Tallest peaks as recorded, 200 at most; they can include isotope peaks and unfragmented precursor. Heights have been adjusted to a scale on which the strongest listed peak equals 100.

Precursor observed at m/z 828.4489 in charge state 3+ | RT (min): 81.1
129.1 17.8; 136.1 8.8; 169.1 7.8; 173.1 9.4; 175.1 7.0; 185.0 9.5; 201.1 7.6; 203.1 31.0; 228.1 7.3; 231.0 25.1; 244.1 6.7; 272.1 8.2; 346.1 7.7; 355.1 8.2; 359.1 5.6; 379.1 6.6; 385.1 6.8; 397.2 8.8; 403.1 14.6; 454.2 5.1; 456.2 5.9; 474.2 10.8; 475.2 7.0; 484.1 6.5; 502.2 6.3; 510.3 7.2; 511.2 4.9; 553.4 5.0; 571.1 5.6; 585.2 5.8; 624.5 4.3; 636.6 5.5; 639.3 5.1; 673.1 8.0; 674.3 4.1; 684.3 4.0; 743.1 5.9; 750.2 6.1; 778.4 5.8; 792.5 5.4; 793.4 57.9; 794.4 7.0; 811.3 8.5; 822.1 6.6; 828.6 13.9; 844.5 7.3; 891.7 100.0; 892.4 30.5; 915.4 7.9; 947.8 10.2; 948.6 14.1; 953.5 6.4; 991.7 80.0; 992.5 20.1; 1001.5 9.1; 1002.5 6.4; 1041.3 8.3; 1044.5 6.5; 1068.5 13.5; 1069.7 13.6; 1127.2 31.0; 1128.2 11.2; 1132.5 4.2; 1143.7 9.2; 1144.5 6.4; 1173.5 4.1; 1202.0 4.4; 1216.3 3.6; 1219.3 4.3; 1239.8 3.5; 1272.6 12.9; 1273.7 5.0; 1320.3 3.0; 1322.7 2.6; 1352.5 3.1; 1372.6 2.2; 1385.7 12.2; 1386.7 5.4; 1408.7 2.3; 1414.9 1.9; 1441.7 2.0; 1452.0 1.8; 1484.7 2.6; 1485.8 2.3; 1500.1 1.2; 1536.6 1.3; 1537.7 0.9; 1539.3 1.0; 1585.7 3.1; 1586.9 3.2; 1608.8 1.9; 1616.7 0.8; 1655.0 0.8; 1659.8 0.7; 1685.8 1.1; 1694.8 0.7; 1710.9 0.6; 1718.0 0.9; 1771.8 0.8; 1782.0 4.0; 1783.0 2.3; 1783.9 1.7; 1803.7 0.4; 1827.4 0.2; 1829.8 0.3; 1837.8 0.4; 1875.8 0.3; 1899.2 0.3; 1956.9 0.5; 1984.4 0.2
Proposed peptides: {"TEDGVSIPVTVIEVEANRVTQVK": 0.99}
Mods: none | Precursor mass error: -1.2 ppm | Matched intensity: 58% | Backbone bonds with an ion: 14 of 22 | Peptide ends: one end was not made by the enzyme
What each peak is: {"891.7": "y16++", "991.7": "y18++", "793.4": "y14++", "203.1": "a2", "1127.2": "y21++", "231.0": "b2", "129.1": "y1-H2O", "403.1": "b4", "1069.7": "y20++", "1272.6": "y11", "1385.7": "y12", "474.2": "a5", "947.8": "y17++", "1143.7": "y10", "811.3": "b16-H2O++", "1041.3": "y19++", "915.4": "y8", "346.1": "b3", "844.5": "y7", "228.1": "y2-H2O", "385.1": "b4-H2O", "484.1": "b5-H2O", "1044.5": "y9", "1144.5": "y10 M+1", "502.2": "b5", "743.1": "y13++", "1386.7": "y12 M+1", "1273.7": "y11 M+1", "1782.0": "y16", "1484.7": "y13", "1322.7": "b13-H2O", "1783.0": "y16 M+1", "1485.8": "y13 M+1"}

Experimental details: Protease used: trypsin. Instrument: Orbitrap Fusion (fragmentation by HCD). Low-resolution MS/MS; allow 0.5 m/z on fragment masses.